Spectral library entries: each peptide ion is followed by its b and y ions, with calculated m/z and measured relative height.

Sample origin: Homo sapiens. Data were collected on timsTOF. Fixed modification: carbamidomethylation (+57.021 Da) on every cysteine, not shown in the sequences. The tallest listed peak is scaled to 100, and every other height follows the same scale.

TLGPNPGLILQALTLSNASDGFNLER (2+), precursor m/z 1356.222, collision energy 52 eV
735.378|67% [y6] 750.414|27% [b8] 976.583|24% [b10] 1104.641|65% [b11] 1122.517|82% [y10]
1175.678|35% [b12] 1209.549|50% [y11] 1322.634|37% [y12] 1423.681|36% [y13] 1536.765|100% [y14]

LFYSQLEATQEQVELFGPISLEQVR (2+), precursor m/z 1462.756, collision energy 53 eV
274.187|39% [y2] 402.246|29% [y3] 531.289|43% [y4] 644.373|19% [y5] 731.405|28% [y6]
752.398|30% [b6] 881.440|20% [b7] 941.541|44% [y8] 952.477|25% [b8] 998.563|100% [y9]
1145.631|31% [y10] 1181.584|15% [b10] 1258.715|26% [y11] 1310.626|24% [b11] 1387.758|38% [y12]
1438.685|25% [b12] 1486.826|15% [y13]

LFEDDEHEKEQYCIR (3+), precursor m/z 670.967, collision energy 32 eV
448.234|42% [y3] 611.297|37% [y4] 631.801|41% [y9++] 811.349|100% [y12++] 868.398|23% [y6]
875.870|89% [y13++] 949.405|53% [y14++] 996.493|41% [y7] 1125.536|35% [y8]

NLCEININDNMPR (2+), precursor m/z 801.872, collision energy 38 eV
272.172|71% [y2] 388.165|80% [b3] 403.212|47% [y3] 517.208|39% [b4] 517.255|39% [y4]
630.292|49% [b5] 632.282|36% [y5] 744.334|56% [b6] 746.325|39% [y6] 857.419|79% [b7]
859.409|27% [y7] 971.461|26% [b8] 973.452|100% [y8] 1086.488|34% [b9] 1086.536|72% [y9]
1215.579|67% [y10] 1331.572|71% [b11] 1375.609|24% [y11]

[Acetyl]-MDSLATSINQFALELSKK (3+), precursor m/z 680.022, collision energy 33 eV
475.324|48% [y4] 489.201|63% [b4] 560.238|77% [b5] 717.451|43% [y6] 739.914|100% [y13++]
775.433|62% [y14++] 788.488|52% [y7] 935.556|32% [y8]

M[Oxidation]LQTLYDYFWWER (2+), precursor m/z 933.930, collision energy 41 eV
261.127|97% [b2] 389.185|90% [b3] 490.233|74% [b4] 490.241|89% [y3] 603.317|82% [b5]
676.320|86% [y4] 766.380|33% [b6] 823.389|100% [y5] 986.452|49% [y6] 1044.471|70% [b8]
1101.479|99% [y7] 1191.539|66% [b9] 1264.542|60% [y8] 1478.674|39% [y10]

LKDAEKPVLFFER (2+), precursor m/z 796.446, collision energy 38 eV
357.213|34% [b3] 428.250|43% [b4] 451.230|54% [y3] 557.293|33% [b5] 598.298|100% [y4]
685.388|71% [b6] 782.441|66% [b7] 810.451|40% [y6] 881.509|52% [b8] 907.504|25% [y7]
1035.599|29% [y8] 1164.641|20% [y9] 1235.678|28% [y10] 1350.705|41% [y11]

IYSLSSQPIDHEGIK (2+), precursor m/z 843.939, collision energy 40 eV
277.155|55% [b2] 317.218|34% [y3] 364.187|44% [b3] 446.261|100% [y4] 477.271|34% [b4]
564.303|31% [b5] 583.320|20% [y5] 651.335|28% [b6] 698.347|46% [y6] 779.393|51% [b7]
908.484|52% [y8] 1036.542|17% [y9] 1104.557|24% [b10] 1123.574|37% [y10] 1210.606|52% [y11]
1323.690|35% [y12] 1370.659|18% [b12] 1410.722|36% [y13] 1427.680|39% [b13]

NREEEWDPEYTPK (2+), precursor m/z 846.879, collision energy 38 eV
244.166|31% [y2] 345.213|74% [y3] 508.277|34% [y4] 529.237|28% [b4] 637.319|16% [y5]
658.279|80% [b5] 734.372|100% [y6] 959.385|92% [b7] 1035.478|30% [y8] 1185.481|56% [b9]
1348.544|28% [b10] 1449.592|48% [b11]

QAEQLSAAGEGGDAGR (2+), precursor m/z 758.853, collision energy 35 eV
303.178|17% [y3] 329.146|31% [b3] 418.204|34% [y4] 457.204|43% [b4] 475.226|26% [y5]
532.247|40% [y6] 570.288|44% [b5] 657.320|21% [b6] 661.290|35% [y7] 718.311|100% [y8]
728.357|29% [b7] 789.349|99% [y9] 799.394|21% [b8] 856.416|19% [b9] 860.386|38% [y10]
947.418|65% [y11] 985.458|15% [b10] 1060.502|28% [y12] 1188.560|12% [y13] 1317.603|15% [y14]

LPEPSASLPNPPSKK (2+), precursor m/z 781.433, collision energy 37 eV
556.345|83% [y5] 670.388|67% [y6] 682.341|100% [b7] 767.441|87% [y7] 795.425|87% [b8]
967.557|68% [y9] 1006.520|80% [b10] 1103.573|67% [b11] 1125.626|41% [y11] 1200.626|41% [b12]
1222.679|97% [y12]

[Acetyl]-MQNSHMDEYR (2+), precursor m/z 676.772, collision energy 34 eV
338.182|78% [y2] 467.225|92% [y3] 503.192|28% [b4] 582.252|33% [y4] 640.251|91% [b5]
713.292|71% [y5] 850.351|100% [y6] 886.318|19% [b7] 937.383|45% [y7] 1015.361|28% [b8]
1051.426|41% [y8] 1178.424|55% [b9] 1179.485|24% [y9]

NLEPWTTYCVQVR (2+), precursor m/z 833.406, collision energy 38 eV
228.134|64% [b2] 274.187|53% [y2] 357.177|89% [b3] 402.246|84% [y3] 454.230|45% [b4]
501.314|50% [y4] 640.309|25% [b5] 661.345|100% [y5] 741.357|36% [b6] 824.408|53% [y6]
842.404|69% [b7] 925.456|40% [y7] 1005.468|46% [b8] 1026.504|52% [y8] 1212.583|54% [y9]
1309.636|84% [y10] 1438.678|87% [y11]

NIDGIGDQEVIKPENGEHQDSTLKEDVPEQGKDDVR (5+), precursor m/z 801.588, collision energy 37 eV
274.187|78% [y2] 343.161|38% [b3] 400.183|80% [b4] 513.267|50% [b5] 522.259|53% [y9++]
571.794|56% [y10++] 689.358|58% [y6] 690.362|35% [b13++] 817.416|45% [y7] 946.459|60% [y8]
965.971|73% [y17++] 973.466|100% [b18++] 1041.485|34% [b10] 1043.512|42% [y9] 1142.580|29% [y10]
1386.650|25% [y12] 1425.679|50% [y25++]